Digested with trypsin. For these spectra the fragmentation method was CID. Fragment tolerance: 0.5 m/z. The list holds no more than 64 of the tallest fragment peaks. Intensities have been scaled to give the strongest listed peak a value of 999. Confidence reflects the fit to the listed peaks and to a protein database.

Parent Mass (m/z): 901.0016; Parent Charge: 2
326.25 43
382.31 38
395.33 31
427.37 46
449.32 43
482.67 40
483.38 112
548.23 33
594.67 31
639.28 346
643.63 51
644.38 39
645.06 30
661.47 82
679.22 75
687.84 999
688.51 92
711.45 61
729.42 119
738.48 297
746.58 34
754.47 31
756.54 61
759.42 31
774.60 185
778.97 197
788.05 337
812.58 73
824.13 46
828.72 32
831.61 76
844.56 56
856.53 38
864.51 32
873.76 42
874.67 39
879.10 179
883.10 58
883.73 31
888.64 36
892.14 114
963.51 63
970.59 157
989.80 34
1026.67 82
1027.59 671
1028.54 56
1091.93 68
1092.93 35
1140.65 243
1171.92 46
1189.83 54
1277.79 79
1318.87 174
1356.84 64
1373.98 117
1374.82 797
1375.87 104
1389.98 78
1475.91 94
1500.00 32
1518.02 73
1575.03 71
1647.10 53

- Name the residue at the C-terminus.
  K (lysine).

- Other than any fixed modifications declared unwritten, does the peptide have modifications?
  Yes, the peptide bears a heavy SILAC label on K17.

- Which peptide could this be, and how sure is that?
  {"IIVTPHLGASTVEAQEK[Label:13C(6)15N(2)]": "99%"}

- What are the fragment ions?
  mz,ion
483.38,y4
711.45,y6 +VE
812.58,y7 +T
970.59,y9 +AS
1027.59,y10 +G
1140.65,y11 +L
1277.79,y12 +H
639.28,y12^2+
1374.82,y13 +P
687.84,y13^2+
1475.91,y14 +T
738.48,y14^2+
1575.03,y15 +V
788.05,y15^2+
844.56,y16^2+ +I
326.25,b3 +IIV
427.37,b4 +T
661.47,b6 +PH
774.60,b7 +L
831.61,b8 +G
989.80,b10 +AS
1189.83,b12 +TV
1318.87,b13 +E
1389.98,b14 +A
1518.02,b15 +Q
1647.10,b16 +E
395.33,y3-NH3
1356.84,y13-H2O
729.42,y14-H2O^2+
778.97,y15-H2O^2+
643.63,b6-H2O
756.54,b7-H2O
1171.92,b12-H2O
1500.00,b15-H2O
746.58,a7
892.14,p-H2O^2+
1028.54,y10 isotope
1375.87,y13 isotope

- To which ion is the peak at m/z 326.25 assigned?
  m/z 326.25 is identified as b3, representing the first 3 residues (IIV), charge 1+.

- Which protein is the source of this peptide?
  D-3-phosphoglycerate dehydrogenase (serA, A0A0H3KDB7), residues 276 to 292.

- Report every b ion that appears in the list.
  b3, b4, b6, b7, b8, b10, b12, b13, b14, b15 and b16.

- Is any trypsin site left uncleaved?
  It has none.